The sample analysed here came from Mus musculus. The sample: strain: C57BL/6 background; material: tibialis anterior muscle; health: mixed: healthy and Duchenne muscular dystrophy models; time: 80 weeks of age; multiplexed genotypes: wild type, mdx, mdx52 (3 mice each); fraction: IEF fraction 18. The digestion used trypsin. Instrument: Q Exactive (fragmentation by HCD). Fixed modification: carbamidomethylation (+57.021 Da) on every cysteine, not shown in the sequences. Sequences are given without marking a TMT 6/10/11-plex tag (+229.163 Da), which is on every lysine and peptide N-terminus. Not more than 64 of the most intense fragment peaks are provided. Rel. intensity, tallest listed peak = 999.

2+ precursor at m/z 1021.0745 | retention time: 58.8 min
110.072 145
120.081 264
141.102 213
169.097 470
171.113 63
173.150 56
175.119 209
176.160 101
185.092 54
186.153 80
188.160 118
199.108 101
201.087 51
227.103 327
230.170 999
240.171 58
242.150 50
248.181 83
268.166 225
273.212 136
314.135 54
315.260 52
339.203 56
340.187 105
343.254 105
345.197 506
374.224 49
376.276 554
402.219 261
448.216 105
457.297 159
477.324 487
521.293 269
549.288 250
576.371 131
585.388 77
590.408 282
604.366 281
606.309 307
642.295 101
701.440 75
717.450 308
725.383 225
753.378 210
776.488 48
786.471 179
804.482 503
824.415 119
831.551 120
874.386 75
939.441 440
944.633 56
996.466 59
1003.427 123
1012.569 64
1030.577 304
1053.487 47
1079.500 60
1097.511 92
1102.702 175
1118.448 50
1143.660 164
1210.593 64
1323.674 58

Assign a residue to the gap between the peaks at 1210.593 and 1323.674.
The residue matching the gap of 113.081 is leucine or isoleucine (L/I), residue mass 113.084.

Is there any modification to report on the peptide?
No modification to report.

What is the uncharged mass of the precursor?
2040.134 Da, found by subtracting 1.00728 from the m/z and multiplying the difference by 2.

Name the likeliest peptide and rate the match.
DGFGFADGTLLQLTK
Certainty: 99%
Other possibilities: none in contention

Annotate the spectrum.
- 120.081: immonium F
- 230.170: cleaved tag
- 242.150: int LQ
- 345.197: b1
- 374.224: a2
- 376.276: y1
- 402.219: b2
- 477.324: y2
- 521.293: a3
- 549.288: b3
- 590.408: y3
- 606.309: b4
- 701.440: y4-NH3
- 725.383: a5
- 753.378: b5
- 824.415: b6
- 831.551: y5
- 939.441: b7
- 944.633: y6
- 996.466: b8
- 1079.500: b9-H2O
- 1097.511: b9
- 1102.702: y8
- 1210.593: b10
- 1323.674: b11

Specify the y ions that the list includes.
y1, y2, y3, y5, y6 and y8.

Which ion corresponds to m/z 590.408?
m/z 590.408 represents y3, namely the last 3 residues (LTK), charge 1+.